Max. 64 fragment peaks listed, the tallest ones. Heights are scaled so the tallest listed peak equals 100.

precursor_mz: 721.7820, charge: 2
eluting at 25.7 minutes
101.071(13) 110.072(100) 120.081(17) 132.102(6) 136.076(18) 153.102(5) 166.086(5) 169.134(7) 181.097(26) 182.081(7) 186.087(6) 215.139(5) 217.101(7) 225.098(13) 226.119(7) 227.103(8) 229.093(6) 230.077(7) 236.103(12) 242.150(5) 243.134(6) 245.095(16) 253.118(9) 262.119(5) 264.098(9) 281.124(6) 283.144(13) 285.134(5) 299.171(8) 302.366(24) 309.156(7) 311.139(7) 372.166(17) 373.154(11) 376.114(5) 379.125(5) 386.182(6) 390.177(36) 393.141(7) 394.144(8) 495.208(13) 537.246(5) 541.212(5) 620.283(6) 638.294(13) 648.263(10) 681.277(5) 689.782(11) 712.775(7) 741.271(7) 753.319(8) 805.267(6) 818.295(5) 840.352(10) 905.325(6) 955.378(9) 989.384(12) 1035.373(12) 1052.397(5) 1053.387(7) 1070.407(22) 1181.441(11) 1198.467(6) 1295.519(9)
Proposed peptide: M(+15.99)PQDDSDTFHSF [confident]
Mods: oxidation on M1 | Chemical formula: C61H83N15O24S | Theoretical neutral mass: 1441.5456 Da | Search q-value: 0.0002
What each peak is:
101.071  immonium Q
110.072  immonium H
120.081  immonium F
166.086  y1
181.097  b2-64
217.101  a2
225.098  internal HS
226.119  internal PQ
245.095  b2
253.118  y2
285.134  internal FH
309.156  b3-64
372.166  y3-18
373.154  b3
386.182  internal TFH
390.177  y3
537.246  y4
620.283  y5-18
638.294  y5
648.263  y11^2
689.782  precursor-64^2
712.775  precursor-18^2
741.271  b7-64
753.319  y6
805.267  b7
840.352  y7
955.378  y8
989.384  b9-64
1035.373  b9-18
1052.397  y9-18
1053.387  b9
1070.407  y9
1181.441  y10-17
1198.467  y10
1295.519  y11

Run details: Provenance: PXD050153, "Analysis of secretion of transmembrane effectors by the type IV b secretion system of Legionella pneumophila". The biological source of the sample is Legionella pneumophila. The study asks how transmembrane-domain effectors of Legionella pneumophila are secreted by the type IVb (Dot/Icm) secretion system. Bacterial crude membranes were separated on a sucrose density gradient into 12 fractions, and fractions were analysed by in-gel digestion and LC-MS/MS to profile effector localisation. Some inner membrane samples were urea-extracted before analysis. Proteolysis: trypsin. How were the spectra acquired? On Q Exactive, using HCD.